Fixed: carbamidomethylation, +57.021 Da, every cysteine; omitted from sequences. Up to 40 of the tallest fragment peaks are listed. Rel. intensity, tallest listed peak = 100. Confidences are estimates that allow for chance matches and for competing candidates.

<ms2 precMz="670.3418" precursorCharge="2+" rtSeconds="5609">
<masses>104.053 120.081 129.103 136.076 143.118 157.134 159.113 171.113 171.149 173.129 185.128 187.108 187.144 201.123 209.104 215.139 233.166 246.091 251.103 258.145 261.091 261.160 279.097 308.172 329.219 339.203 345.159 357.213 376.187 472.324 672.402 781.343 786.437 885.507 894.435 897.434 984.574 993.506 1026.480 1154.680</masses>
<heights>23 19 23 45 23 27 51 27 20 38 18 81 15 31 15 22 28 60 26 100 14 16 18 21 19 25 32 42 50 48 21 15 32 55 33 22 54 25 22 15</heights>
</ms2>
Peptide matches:
#1 VTLEDLYNGTSK	90%
Modifications: none
Precursor mass error: +1.7 ppm
Share of listed intensity explained: 14%
Bond coverage: 3 of 11
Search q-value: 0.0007
Organism: Marchantia polymorpha
Observed mass: 1338.669 Da
Order taken from the database: V1-T2, D5-K12
Matched peaks:
y8	897.434
y9	1026.480
b2	201.123
y1-18	129.103
a2	173.129
Imm-Y	136.076
Likely also present: SVAVVVDPIQSVK, 2+, precursor 670.89. Ions: b2 187.108, b3 258.145, b4 357.213, y7 786.437, y8 885.507, y9 984.574, y11 1154.680

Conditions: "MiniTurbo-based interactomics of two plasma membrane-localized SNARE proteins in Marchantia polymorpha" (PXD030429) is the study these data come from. Material from Marchantia polymorpha was analysed. Proteins were proteolysed with trypsin. Note that the data were acquired on Q Exactive with HCD fragmentation.